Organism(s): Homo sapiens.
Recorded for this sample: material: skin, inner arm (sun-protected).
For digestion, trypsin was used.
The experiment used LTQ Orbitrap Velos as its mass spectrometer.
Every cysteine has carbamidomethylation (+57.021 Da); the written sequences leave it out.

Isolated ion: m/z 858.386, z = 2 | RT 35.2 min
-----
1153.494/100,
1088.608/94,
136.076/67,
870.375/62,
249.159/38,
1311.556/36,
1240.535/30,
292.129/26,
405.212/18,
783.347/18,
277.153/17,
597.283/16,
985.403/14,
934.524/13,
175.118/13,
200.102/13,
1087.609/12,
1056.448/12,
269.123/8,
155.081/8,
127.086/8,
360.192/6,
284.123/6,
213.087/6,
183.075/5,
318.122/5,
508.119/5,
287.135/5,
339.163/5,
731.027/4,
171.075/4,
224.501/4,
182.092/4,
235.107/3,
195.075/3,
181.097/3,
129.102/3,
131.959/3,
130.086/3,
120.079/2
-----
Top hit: LYQASPADSGEYVCR - confident, 99%
Modified residues: only the fixed ones
Calculated monoisotopic mass: 1714.7621 Da
Explained intensity: 72%
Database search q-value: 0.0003
Taxon: Homo sapiens
Observed mass: 1714.757 Da
Peak assignments:
175.118: y1
597.283: y4
783.347: y6
870.375: y7
985.403: y8
1056.448: y9
1153.494: y10
1240.535: y11
1311.556: y12
277.153: b2
405.212: b3
318.122: y2-NH3
249.159: a2
200.102: internal QA
269.123: internal QAS-H2O
284.123: internal PAD
287.135: internal QAS
292.129: internal YQ
136.076: immonium Y